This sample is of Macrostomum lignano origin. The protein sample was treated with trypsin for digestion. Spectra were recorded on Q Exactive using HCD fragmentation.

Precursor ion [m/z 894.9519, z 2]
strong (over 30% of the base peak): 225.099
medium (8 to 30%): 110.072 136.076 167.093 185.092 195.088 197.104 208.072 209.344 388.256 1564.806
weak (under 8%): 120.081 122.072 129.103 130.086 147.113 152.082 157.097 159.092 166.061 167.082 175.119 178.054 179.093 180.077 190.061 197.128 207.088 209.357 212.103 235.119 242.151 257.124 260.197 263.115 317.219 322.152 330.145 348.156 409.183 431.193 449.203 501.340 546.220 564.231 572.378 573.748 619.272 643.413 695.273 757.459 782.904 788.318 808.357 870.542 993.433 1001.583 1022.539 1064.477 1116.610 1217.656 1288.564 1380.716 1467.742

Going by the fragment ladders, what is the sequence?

Charge 2+ and m/z 894.9519 put the neutral mass of the precursor at 1787.889 Da.

Stepping through the y ions from the C-terminus, beginning from water plus a proton (19.018):
y1 147.113: +128.095 = K
y2 260.197: +113.084 = L/I
y3 317.219: +57.022 = G
y4 388.256: +71.037 = A
y5 501.340: +113.084 = L/I
y6 572.378: +71.038 = A
y7 643.413: +71.035 = A
y8 757.459: +114.046 = N
y9 870.542: +113.083 = L/I
y10 1001.583: +131.041 = M
y11 1116.610: +115.027 = D
y12 1217.656: +101.046 = T
y13 1380.716: +163.060 = Y
y14 1467.742: +87.026 = S
y15 1564.806: +97.064 = P
MH+ - last y ion: 224.09 = a mass that would fit H + S

b ladder, read from the N-terminal end, beginning with a proton (1.007):
b2 225.099: +224.092 = a mass that would fit H + S
b3 322.152: +97.053 = P
b4 409.183: +87.031 = S
b 788.318: +379.135 = an unread stretch
b 1288.564: +500.246 = an unread stretch

Reading, N- to C-terminus: [224.092 Da]PSYTDMLNAALAGLK (unresolved stretches are given as masses). L = Leu or Ile.

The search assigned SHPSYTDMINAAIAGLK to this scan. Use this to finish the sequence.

224.092: SH, 224.091 by calculation
Its calculated mass is 1787.888 Da, and the precursor gives 1787.889.

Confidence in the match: 99%
Annotated peaks: 147.113 (y1), 260.197 (y2), 317.219 (y3), 388.256 (y4), 501.340 (y5), 572.378 (y6), 643.413 (y7), 757.459 (y8), 870.542 (y9), 1001.583 (y10), 1116.610 (y11), 1217.656 (y12), 1380.716 (y13), 1467.742 (y14), 1564.806 (y15), 782.904 (y15++), 225.099 (b2), 322.152 (b3), 409.183 (b4), 788.318 (b7), 573.748 (b10++), 1288.564 (b12), 129.103 (y1-H2O), 130.086 (y1-NH3), 207.088 (b2-H2O), 197.104 (a2), 157.097 (int(PS-CO)), 167.082 (int(PS-H2O)), 185.092 (int(PS)), 235.119 (int(HP)), 242.151 (int(IAG)), 257.124 (int(NAA)), 330.145 (int(PSY-H2O)), 348.156 (int(PSY)), 449.203 (int(PSYT)), 564.231 (int(PSYTD)), 695.273 (int(PSYTDM)), 110.072 (Imm-H), 136.076 (Imm-Y)